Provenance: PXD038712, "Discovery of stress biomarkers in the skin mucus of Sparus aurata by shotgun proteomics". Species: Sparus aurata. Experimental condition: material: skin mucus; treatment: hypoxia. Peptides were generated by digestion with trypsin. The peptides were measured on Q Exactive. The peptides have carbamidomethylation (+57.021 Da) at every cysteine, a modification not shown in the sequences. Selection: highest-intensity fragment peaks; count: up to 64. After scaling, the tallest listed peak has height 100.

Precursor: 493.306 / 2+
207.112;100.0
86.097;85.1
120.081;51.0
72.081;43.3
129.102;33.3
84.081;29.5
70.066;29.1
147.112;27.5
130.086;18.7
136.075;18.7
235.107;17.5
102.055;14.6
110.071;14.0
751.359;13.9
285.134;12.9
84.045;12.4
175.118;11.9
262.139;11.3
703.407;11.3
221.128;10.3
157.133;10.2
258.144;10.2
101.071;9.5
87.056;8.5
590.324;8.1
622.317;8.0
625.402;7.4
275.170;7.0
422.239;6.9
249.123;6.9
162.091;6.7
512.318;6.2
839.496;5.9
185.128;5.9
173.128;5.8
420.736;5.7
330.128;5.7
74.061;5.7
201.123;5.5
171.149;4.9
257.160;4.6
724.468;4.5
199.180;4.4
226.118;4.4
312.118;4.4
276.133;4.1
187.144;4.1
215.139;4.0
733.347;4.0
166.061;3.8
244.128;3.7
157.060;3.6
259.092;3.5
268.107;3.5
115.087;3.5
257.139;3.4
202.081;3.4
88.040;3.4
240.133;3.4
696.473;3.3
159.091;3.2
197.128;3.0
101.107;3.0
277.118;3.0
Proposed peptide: LRIEIVDK (prob. 99%)
Mods: none
Calculated monoisotopic mass: 984.5968 Da
Protein: Periplakin (PPL, A0A671V0I1)
Protein positions: 1252-1259
Organism: Sparus aurata
Neutral mass: 984.597 Da
Order taken from the database: L1-E4
Peak labels:
- 72.081: imm. V
- 84.045: imm. E-H2O
- 84.081: imm. K-NH3
- 86.097: imm. L/I
- 88.040: imm. D
- 101.107: imm. K
- 102.055: imm. E
- 129.102: y(1)-H2O
- 130.086: y(1)-NH3
- 147.112: y(1)
- 244.128: y(2)-H2O
- 262.139: y(2)
- 512.318: b(4)
- 625.402: b(5)
- 696.473: a(6)
- 724.468: b(6)
- 839.496: b(7)